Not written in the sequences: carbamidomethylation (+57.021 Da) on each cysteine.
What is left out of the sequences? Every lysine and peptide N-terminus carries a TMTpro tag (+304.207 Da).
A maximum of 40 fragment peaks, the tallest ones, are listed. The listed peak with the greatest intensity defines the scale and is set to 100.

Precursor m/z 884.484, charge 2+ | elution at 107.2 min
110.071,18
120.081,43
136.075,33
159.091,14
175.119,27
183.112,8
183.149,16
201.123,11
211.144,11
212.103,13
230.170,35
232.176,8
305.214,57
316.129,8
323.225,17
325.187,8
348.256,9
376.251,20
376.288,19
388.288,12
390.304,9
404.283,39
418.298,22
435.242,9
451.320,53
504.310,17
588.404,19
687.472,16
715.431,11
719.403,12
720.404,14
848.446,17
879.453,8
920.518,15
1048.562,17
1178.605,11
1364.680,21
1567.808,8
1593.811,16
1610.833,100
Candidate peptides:
1) VWEEVTPLTFSR - 0.99
Formula: C76[13C]7H127N17[15N]2O23
Calculated monoisotopic mass: 1766.9528 Da
Bond coverage: 6 of 11
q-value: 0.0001
Order not fixed by the main ion series: V5-T6, P7-S11
Matched peaks: y1 = 175.12, y6 = 720.40, y8 = 920.52, y10 = 1178.61, y11 = 1364.68, b1 = 404.28, b3 = 719.40, b4 = 848.45, b6 = 1048.56, a1 = 376.29, imm. F = 120.08, imm. W = 159.09, tag ion = 305.21

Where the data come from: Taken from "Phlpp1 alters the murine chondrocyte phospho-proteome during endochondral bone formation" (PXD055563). Species of origin: Mus musculus. Sample conditions: material: chondrocytes; extract: total protein (unenriched); fraction: 07. The protease used was trypsin. Instrument for these spectra: Orbitrap Fusion Lumos.